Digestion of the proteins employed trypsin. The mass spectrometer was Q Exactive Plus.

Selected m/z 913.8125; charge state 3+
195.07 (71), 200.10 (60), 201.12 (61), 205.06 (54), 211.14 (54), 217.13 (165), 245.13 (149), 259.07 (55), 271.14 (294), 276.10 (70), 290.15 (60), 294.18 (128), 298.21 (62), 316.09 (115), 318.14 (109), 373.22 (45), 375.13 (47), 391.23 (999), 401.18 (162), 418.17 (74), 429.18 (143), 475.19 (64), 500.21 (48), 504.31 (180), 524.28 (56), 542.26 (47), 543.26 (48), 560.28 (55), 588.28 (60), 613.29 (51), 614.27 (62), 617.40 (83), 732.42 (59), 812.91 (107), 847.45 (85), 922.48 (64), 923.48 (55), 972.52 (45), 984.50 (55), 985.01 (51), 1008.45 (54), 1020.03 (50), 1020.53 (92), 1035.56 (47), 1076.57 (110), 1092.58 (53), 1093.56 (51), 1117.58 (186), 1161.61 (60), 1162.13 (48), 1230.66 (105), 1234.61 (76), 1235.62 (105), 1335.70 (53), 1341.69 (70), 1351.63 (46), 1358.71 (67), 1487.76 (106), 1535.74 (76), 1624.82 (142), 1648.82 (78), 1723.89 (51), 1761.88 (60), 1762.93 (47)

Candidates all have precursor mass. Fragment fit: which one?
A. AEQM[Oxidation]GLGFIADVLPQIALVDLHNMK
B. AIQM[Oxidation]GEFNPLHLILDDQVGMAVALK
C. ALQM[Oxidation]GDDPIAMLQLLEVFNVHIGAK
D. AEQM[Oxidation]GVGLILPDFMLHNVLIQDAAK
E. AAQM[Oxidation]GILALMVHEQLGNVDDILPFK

E fits best. Matching the b and y ions to the spectrum gives 0 for A, 0 for B, 0 for C, 0 for D and 20 for E.

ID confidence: 99%
Fragment matches:
200.10	int AQ
205.06	int M[Oxidation]G
211.14	int LP
217.13	int PF-CO
245.13	int PF
271.14	b3
276.10	int QM[Oxidation]
294.18	y2
298.21	int ILA
318.14	int M[Oxidation]GI
373.22	y3-H2O
391.23	y3
418.17	b4
475.19	b5
504.31	y4
524.28	b6-CH4SO
560.28	a6
588.28	b6
617.40	y5
732.42	y6
812.91	y14^2
847.45	y7
1020.03	y18^2
1020.53	y18^2 M+1
1076.57	y19^2
1117.58	y10
1161.61	y21^2
1230.66	y11
1235.62	b12-NH3
1341.69	y12-NH3
1358.71	y12
1487.76	y13
1624.82	y14
1723.89	y15